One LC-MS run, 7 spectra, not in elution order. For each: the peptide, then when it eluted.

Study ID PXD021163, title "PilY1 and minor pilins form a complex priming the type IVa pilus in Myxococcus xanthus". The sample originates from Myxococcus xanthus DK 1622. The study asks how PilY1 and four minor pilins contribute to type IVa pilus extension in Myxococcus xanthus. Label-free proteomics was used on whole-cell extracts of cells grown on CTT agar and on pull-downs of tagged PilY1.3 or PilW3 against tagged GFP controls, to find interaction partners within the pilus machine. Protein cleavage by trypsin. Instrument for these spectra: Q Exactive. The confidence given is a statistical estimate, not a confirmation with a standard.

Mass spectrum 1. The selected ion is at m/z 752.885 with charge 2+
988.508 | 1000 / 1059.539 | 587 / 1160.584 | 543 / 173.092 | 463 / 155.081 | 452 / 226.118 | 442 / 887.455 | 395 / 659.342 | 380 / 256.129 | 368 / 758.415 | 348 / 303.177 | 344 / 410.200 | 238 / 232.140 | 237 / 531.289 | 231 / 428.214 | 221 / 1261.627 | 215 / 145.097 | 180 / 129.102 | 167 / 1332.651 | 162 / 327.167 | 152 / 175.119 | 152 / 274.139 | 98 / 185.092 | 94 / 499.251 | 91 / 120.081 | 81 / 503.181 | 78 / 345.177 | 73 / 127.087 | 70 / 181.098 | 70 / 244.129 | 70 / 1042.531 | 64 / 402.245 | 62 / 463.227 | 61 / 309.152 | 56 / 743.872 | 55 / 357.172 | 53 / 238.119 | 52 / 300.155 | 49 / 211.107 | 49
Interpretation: ATATTATEVQEVAGR (99%)
Labelled peaks: 988.51 y(9) | 1059.54 y(10) | 1160.58 y(11) | 173.09 b(2) | 155.08 b(2)-H2O | 226.12 b(3)-H2O | 887.46 y(8) | 659.34 y(6) | 256.13 int. TAT-H2O | 758.42 y(7) | 303.18 y(3) | 232.14 y(2) | 531.29 y(5) | 428.21 b(5)-H2O | 1261.63 y(12) | 145.10 a(2) | 327.17 b(4)-H2O | 175.12 y(1) | 274.14 int. TAT | 499.25 b(6)-H2O | 345.18 b(4) | 244.13 b(3) | 402.25 y(4) | 743.87 prec-H2O²⁺ | 300.16 int. EVA
Retention time: 20.9 min

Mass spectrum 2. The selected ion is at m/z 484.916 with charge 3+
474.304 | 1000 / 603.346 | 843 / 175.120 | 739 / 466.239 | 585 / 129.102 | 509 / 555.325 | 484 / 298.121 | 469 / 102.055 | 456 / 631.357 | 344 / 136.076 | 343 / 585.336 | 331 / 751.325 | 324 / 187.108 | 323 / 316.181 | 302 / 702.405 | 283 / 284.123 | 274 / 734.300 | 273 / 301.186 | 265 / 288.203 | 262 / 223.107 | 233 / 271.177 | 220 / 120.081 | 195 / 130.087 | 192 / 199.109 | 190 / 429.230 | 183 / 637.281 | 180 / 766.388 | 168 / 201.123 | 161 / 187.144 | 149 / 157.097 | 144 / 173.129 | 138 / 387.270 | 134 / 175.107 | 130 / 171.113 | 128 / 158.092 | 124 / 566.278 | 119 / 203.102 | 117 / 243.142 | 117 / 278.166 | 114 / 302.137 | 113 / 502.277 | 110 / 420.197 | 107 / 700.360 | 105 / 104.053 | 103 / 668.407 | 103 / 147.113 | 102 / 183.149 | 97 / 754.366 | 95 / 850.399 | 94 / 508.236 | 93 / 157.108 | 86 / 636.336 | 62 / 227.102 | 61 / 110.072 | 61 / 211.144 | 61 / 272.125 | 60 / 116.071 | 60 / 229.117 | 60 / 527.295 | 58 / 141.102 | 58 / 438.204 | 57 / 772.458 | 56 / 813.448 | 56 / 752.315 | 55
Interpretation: KSYEENVESVIR (99%)
Labelled peaks: 474.30 y(4) | 603.35 y(5) | 175.12 y(1) | 102.06 immonium E | 136.08 immonium Y | 585.34 y(5)-H2O | 751.33 b(6) | 187.11 int. SV | 702.41 y(6) | 734.30 b(6)-NH3 | 288.20 y(2) | 271.18 y(2)-NH3 | 199.11 b(2)-NH3 | 637.28 b(5) | 201.12 int. VE-CO | 387.27 y(3) | 158.09 y(1)-NH3 | 850.40 b(7) | 508.24 b(4) | 157.11 y(1)-H2O | 229.12 int. VE
Retention time: 26.6 min

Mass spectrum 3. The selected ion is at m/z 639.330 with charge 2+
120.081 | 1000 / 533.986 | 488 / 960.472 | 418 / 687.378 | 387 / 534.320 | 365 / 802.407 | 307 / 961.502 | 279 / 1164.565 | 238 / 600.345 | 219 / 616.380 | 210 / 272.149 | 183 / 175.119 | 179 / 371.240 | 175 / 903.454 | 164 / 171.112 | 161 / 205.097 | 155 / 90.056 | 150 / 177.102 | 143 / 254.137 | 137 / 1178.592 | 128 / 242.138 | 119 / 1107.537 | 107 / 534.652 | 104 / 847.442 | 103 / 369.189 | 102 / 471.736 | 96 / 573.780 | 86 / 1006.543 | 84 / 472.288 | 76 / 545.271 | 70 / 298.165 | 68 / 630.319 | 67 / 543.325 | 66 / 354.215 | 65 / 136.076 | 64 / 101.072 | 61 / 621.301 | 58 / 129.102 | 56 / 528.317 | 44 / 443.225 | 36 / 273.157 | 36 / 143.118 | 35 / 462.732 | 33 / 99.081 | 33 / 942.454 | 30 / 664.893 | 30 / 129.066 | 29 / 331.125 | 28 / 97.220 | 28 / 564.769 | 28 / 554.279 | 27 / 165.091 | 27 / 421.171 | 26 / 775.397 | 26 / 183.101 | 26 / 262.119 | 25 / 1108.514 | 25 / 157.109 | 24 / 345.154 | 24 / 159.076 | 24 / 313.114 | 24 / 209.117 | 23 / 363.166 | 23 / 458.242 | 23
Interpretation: IGFGTDSGATPVR (99%)
Labelled peaks: 120.08 immonium F | 960.47 y(10) | 687.38 y(7) | 802.41 y(8) | 1164.57 y(12) | 600.35 y(6) | 175.12 y(1) | 371.24 y(3) | 903.45 y(9) | 171.11 b(2) | 205.10 int. GF | 177.10 int. GF-CO | 1107.54 y(11) | 471.74 y(10)-H2O²⁺ | 573.78 y(12)-H2O²⁺ | 472.29 y(4) | 545.27 y(11)-H2O²⁺ | 630.32 prec-H2O²⁺ | 543.33 y(5) | 354.22 y(3)-NH3 | 101.07 int. GA-CO | 443.23 y(9)-H2O²⁺ | 143.12 a(2) | 129.07 int. GA | 331.13 int. DSGA | 554.28 y(11)²⁺ | 421.17 int. FGTD | 262.12 int. GFG | 157.11 y(1)-H2O | 159.08 int. GT | 363.17 int. GFGT | 458.24 b(5)-H2O
Retention time: 27.5 min

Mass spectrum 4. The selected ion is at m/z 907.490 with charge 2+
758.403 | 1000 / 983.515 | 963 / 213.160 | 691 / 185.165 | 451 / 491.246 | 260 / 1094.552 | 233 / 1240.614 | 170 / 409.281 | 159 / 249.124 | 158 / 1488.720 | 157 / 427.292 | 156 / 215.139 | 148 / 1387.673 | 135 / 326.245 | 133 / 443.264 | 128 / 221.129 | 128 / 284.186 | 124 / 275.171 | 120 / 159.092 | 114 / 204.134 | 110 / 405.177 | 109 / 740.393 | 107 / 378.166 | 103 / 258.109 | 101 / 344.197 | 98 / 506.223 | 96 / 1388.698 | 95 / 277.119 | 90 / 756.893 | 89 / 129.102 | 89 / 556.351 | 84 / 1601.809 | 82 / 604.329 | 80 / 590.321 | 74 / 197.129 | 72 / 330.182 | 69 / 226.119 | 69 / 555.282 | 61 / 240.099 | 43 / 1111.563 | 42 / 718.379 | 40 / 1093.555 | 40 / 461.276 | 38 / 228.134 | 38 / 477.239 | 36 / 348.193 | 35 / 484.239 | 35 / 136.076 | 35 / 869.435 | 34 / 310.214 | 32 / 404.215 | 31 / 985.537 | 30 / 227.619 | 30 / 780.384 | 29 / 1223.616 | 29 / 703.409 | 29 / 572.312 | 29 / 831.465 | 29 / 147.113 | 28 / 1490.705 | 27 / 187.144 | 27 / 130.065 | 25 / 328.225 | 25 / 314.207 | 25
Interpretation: VIITFEQPQPGLSEAGK (99%)
Labelled peaks: 758.40 y(8) | 983.52 y(10) | 213.16 b(2) | 185.17 a(2) | 491.25 y(5) | 1094.55 y(11)-NH3 | 1240.61 y(12) | 409.28 b(4)-H2O | 249.12 int. TF | 1488.72 y(14) | 427.29 b(4) | 215.14 int. IT | 1387.67 y(13) | 326.25 b(3) | 221.13 int. TF-CO | 275.17 y(3) | 204.13 y(2) | 405.18 int. FEQ | 740.39 y(8)-H2O | 378.17 int. TFE | 258.11 int. EQ | 506.22 int. TFEQ | 277.12 int. FE | 129.10 y(1)-H2O | 556.35 b(5)-H2O | 1601.81 y(15) | 604.33 y(6) | 197.13 int. IT-H2O | 226.12 int. QP | 240.10 int. EQ-H2O | 1111.56 y(11) | 1093.56 y(11)-H2O | 484.24 int. PGLSE | 869.44 y(9)-NH3 | 310.21 int. IIT-H2O | 404.22 y(4) | 703.41 b(6) | 831.47 b(7) | 147.11 y(1) | 187.14 int. IT-CO | 328.23 int. IIT
Retention time: 42.7 min

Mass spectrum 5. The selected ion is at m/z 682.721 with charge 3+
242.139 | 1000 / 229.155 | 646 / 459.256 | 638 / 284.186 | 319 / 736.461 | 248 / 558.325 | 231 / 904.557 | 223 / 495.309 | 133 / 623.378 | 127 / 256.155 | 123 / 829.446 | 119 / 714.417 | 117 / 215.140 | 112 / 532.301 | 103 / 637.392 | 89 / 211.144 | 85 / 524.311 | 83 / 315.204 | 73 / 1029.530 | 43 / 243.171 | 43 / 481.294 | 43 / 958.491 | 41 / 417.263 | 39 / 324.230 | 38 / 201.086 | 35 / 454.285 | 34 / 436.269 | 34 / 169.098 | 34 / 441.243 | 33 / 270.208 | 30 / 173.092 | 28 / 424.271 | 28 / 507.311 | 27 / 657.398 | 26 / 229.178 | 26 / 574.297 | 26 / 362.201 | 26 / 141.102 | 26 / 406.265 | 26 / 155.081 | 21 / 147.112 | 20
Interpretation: IPLIAEVPALAEDGVVPGGTK (99%)
Labelled peaks: 459.26 y(5) | 736.46 b(7) | 558.33 y(6) | 904.56 b(9) | 623.38 int. PLIAEV | 829.45 y(9) | 714.42 y(8) | 637.39 b(6) | 211.14 b(2) | 524.31 int. PLIAE | 1029.53 y(11) | 958.49 y(10) | 324.23 b(3) | 441.24 y(5)-H2O | 173.09 y(4)-NH3²⁺ | 657.40 y(7) | 362.20 y(4) | 147.11 y(1)
Retention time: 63.4 min

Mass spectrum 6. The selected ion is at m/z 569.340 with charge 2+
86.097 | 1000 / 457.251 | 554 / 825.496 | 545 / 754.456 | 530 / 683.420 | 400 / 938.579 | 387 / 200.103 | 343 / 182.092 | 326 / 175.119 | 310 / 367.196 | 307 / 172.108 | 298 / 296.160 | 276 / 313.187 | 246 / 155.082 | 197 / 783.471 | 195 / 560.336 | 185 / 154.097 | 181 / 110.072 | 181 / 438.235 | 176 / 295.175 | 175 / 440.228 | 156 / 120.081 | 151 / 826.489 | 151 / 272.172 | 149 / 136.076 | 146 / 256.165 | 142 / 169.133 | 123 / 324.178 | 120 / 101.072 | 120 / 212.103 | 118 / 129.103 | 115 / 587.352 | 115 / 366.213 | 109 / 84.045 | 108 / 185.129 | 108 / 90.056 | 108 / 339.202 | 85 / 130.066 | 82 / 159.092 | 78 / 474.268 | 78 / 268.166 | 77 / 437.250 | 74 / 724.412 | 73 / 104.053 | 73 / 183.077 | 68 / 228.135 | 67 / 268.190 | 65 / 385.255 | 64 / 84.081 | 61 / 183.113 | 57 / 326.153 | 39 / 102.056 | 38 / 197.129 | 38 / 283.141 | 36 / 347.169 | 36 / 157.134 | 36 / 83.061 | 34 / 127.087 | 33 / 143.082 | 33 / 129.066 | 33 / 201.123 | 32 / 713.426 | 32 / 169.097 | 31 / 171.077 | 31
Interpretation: QALAALLPNAR (99%)
Labelled peaks: 86.10 immonium L/I | 457.25 y(4) | 825.50 y(8) | 754.46 y(7) | 683.42 y(6) | 938.58 y(9) | 200.10 b(2) | 182.09 b(2)-H2O | 175.12 y(1) | 367.20 b(4)-NH3 | 172.11 a(2) | 296.16 b(3)-NH3 | 313.19 b(3) | 560.34 prec-H2O²⁺ | 438.24 b(5)-NH3 | 295.18 b(3)-H2O | 440.23 y(4)-NH3 | 256.17 int. ALA | 101.07 a(1) | 212.10 int. PN | 366.21 b(4)-H2O | 84.05 immonium Q-NH3 | 185.13 int. AL | 437.25 b(5)-H2O | 183.08 b(2)-NH3 | 283.14 int. PNA | 157.13 int. AL-CO | 143.08 int. AA
Retention time: 40.9 min

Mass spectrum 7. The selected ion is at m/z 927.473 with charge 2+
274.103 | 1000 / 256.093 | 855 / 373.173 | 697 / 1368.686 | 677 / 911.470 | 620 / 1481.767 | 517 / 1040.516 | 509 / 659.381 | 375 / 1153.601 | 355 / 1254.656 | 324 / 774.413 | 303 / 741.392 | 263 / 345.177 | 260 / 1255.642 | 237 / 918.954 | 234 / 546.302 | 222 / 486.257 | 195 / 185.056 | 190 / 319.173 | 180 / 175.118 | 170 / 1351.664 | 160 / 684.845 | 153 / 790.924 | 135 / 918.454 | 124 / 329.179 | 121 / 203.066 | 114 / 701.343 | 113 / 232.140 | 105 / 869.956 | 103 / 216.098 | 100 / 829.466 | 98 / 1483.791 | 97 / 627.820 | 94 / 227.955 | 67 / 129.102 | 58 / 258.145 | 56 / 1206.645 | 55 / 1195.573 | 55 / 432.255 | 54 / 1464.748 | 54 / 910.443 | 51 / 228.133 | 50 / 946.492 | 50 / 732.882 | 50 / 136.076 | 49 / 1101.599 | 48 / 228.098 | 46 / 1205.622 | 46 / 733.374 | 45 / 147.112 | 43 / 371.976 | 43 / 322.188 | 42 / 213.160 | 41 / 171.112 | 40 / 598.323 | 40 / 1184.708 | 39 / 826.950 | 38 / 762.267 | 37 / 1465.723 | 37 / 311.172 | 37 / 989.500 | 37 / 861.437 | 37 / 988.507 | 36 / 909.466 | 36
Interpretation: DSAVLNTLEHDINLSGR (99%)
Labelled peaks: 274.10 b(3) | 256.09 b(3)-H2O | 373.17 b(4) | 1368.69 y(12) | 911.47 y(8) | 1481.77 y(13) | 1040.52 y(9) | 659.38 y(6) | 1153.60 y(10) | 1254.66 y(11) | 774.41 y(7) | 741.39 y(13)²⁺ | 345.18 a(4) | 918.95 prec-NH3²⁺ | 546.30 y(5) | 486.26 b(5) | 185.06 b(2)-H2O | 319.17 y(3) | 175.12 y(1) | 1351.66 y(12)-NH3 | 684.85 y(12)²⁺ | 790.92 y(14)²⁺ | 918.45 prec-H2O²⁺ | 203.07 b(2) | 701.34 b(7) | 232.14 y(2) | 869.96 y(16)²⁺ | 216.10 int. NT | 627.82 y(11)²⁺ | 258.15 int. SAV | 1195.57 b(11) | 432.26 y(4) | 1464.75 y(13)-NH3 | 228.13 int. LN | 732.88 y(13)-NH3²⁺ | 213.16 int. VL | 171.11 int. AV | 861.44 y(16)-NH3²⁺
Retention time: 53.6 min